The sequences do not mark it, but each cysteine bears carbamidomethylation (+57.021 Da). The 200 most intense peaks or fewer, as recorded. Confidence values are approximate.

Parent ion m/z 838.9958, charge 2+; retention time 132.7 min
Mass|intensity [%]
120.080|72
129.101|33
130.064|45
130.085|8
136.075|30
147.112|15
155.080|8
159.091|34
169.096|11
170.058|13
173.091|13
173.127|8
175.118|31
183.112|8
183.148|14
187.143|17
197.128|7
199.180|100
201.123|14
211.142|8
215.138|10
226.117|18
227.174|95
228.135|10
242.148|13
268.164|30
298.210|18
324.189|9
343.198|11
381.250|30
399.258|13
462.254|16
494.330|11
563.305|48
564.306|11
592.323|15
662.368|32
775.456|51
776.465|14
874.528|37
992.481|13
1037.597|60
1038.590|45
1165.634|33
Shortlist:
1) LLATLQYVLVTSLDK, 0.99
Mods: none; Chemical formula: C78H133N17O23; Mass error: +0.6 ppm; Explained intensity: 67%; Bond coverage: 11 of 14; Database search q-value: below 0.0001; Organism: Glycine max; Neutral mass: 1675.977 Da; Residues the ladder does not order: S12-D14
Fragment matches:
147.112: y1
462.254: y4
563.305: y5
662.368: y6
775.456: y7
874.528: y8
1037.597: y9
1165.634: y10
227.174: b2
298.210: b3
399.258: b4
129.101: y1-H2O
130.085: y1-NH3
381.250: b4-H2O
494.330: b5-H2O
199.180: a2
155.080: AT-H2O internal
173.091: AT internal
173.127: VT-CO internal
183.112: VT-H2O internal
187.143: TL-CO internal
197.128: TL-H2O internal
201.123: VT internal
215.138: TL internal
242.148: LQ internal
343.198: TLQ internal
136.075: imm(Y)
564.306: y5 isotope
776.465: y7 isotope

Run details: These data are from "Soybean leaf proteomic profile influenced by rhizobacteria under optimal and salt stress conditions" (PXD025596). The analysed material came from Glycine max. The sample: material: leaf; setting: growth chamber, vermiculite; time: 28 days after planting. The sample was digested using trypsin. Run on Q Exactive HF.